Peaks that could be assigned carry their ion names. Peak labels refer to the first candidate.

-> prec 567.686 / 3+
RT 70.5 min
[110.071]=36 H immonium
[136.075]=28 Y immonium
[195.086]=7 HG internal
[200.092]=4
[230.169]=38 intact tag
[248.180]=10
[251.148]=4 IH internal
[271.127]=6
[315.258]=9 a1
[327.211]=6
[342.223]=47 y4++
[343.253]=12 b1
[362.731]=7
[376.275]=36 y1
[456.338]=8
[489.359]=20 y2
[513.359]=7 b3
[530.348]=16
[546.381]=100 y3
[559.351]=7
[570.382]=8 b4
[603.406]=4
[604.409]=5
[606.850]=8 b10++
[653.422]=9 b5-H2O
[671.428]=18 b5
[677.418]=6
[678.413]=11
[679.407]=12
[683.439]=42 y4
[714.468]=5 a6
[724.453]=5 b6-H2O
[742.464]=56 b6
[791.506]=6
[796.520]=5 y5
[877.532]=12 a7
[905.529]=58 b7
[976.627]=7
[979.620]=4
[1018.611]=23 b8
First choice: (tmt)-LGLGTAYIHGIK(tmt) (confident)
Molecular formula: C74[13C]8H135N17[15N]2O19 | Intensity explained: 83% | Cleavages seen: 10 of 11 | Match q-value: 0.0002 | From protein: Dolichol-phosphate mannosyltransferase subunit 1 (Dpm1, O70152) | Residues: 96-107 | Order taken from the database: G2-L3

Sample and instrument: The study's record names Homo sapiens and Mus musculus. Digested with trypsin. Peptides were fragmented with HCD.